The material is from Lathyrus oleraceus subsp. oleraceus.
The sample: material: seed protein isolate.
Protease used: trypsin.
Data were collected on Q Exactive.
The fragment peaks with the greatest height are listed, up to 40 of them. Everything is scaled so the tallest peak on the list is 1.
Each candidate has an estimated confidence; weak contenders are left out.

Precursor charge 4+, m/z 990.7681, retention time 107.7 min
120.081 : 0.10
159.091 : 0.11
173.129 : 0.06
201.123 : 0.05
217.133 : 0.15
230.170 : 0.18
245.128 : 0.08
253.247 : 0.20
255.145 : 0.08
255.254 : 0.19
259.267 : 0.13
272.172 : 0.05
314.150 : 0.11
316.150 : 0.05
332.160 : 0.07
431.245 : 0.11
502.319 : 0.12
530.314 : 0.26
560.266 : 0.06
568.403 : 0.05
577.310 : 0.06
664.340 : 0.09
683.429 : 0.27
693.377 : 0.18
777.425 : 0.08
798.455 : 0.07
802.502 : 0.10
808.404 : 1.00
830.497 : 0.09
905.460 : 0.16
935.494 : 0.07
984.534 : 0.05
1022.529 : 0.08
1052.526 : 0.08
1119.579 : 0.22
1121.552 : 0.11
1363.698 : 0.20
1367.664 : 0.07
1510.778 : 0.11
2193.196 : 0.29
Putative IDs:
1. (tmt)-SNVYDPFSLDVWDPLK(tmt)DFPFPSSALSASFPR (99%)
Modified residues: a TMT 6/10/11-plex tag on the N-terminus and a TMT 6/10/11-plex tag on K16 | Chemical formula: C181[13C]8H273N39[15N]2O52 | Theoretical neutral mass: 3959.0187 Da | Error: +6.2 ppm | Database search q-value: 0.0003 | Taxon: Pisum sativum | Neutral mass: 3959.043 Da | Stretches of unproven order: S1-N2, S8-D10, V11-D13, P14-D17, P19-F20, S23-A24, A27-F29, P30-R31
Explained peaks: 120.081 is imm. F | 159.091 is imm. W | 173.129 is int SL-CO | 201.123 is int SL | 230.170 is intact tag | 245.128 is y4-NH3++ | 255.145 is y2-NH3 | 272.172 is y2 | 314.150 is int PFS-H2O | 316.150 is int SLD | 332.160 is int PFS | 431.245 is b2 | 502.319 is a3 | 530.314 is b3 | 568.403 is int PLK(tmt) | 577.310 is y5 | 664.340 is y6 | 683.429 is int DPLK(tmt) | 693.377 is b4 | 777.425 is y7 | 808.404 is b5 | 830.497 is int PLK(tmt)DF | 905.460 is b6 | 935.494 is y9 | 1022.529 is y10 | 1052.526 is b7 | 1119.579 is y11 | 1121.552 is b8-H2O | 1363.698 is y13 | 1367.664 is b10 | 1510.778 is y14 | 2193.196 is y18